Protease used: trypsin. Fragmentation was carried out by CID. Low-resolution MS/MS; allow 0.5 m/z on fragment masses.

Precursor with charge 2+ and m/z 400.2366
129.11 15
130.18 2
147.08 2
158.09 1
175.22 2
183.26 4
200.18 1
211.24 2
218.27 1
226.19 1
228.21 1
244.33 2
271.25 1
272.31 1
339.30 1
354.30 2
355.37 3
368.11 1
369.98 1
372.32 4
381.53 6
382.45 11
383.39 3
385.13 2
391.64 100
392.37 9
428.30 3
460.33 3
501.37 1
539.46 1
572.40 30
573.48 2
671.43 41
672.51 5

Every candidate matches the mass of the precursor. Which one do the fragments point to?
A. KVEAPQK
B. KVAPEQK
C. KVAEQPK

C, that is, KVAEQPK.

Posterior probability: 0.99
Fragment ions:
- 147.08: y1+
- 244.33: y2+
- 372.32: y3+
- 572.40: y5+
- 671.43: y6+
- 428.30: b4+
- 129.11: y1-H2O+
- 355.37: y3-NH3+
- 391.64: p-H2O++
- 573.48: y5+ isotope
- 672.51: y6+ isotope